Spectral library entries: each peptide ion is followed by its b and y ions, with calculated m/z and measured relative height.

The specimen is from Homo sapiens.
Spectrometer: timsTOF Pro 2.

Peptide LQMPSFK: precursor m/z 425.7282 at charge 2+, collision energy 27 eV
242.15 49 b2
294.18 65 y2
373.19 53 b3
381.21 52 y3
478.27 77 y4
557.28 48 b5
609.31 100 y5
737.37 83 y6

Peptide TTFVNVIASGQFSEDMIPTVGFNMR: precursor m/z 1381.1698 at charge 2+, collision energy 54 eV
350.17 78 b3
420.20 64 y3
449.24 33 b4
563.28 69 b5
567.27 36 y4
624.29 94 y5
662.35 55 b6
775.43 37 b7
824.41 32 y7
846.47 34 b8
921.46 100 y8
933.50 40 b9
990.53 24 b10
1034.55 36 y9
1118.58 30 b11
1265.65 18 b12
1280.61 30 y11
1352.68 53 b13
1643.76 38 y14

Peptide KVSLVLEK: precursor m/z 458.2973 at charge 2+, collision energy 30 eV
315.20 49 b3
389.24 62 y3
428.29 62 b4
601.39 47 y5
640.44 29 b6
688.42 100 y6
769.48 24 b7
787.49 67 y7

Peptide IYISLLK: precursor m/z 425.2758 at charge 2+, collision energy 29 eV
260.20 18 y2
277.15 10 b2
373.28 11 y3
390.24 19 b3
460.31 20 y4
477.27 22 b4
573.40 100 y5
590.35 12 b5
703.44 10 b6
736.46 82 y6

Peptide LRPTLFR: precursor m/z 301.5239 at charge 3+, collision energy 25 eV
270.19 75 b2
322.19 78 y2
395.24 100 y6²⁺
435.27 59 y3
536.32 58 y4
633.37 87 y5

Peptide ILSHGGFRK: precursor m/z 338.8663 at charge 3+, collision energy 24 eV
226.14 6 b4²⁺
254.16 65 y4²⁺
314.21 6 b3
351.20 88 y6²⁺
394.71 74 y7²⁺
507.30 51 y4
564.33 100 y5
565.31 52 b6
701.38 22 y6
788.42 38 y7

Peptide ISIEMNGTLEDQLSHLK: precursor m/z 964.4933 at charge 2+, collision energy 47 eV
260.20 26 y2
314.21 41 b3
397.26 50 y3
443.25 100 b4
484.29 57 y4
574.29 28 b5
597.37 56 y5
688.33 49 b6
725.43 59 y6
745.35 35 b7
840.46 62 y7
846.40 22 b8
959.49 17 b9
969.50 86 y8
1082.58 66 y9
1088.53 14 b10
1183.63 23 y10
1203.56 33 b11
1240.65 37 y11
1331.61 34 b12
1354.70 59 y12
1444.70 22 b13
1485.74 21 y13
1614.78 15 y14

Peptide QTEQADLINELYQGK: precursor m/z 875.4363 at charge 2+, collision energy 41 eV
230.11 64 b2
332.19 100 y3
786.36 55 b7
851.43 77 y7
899.45 40 b8
964.51 81 y8
1192.62 63 y10
1263.66 76 y11
1391.72 43 y12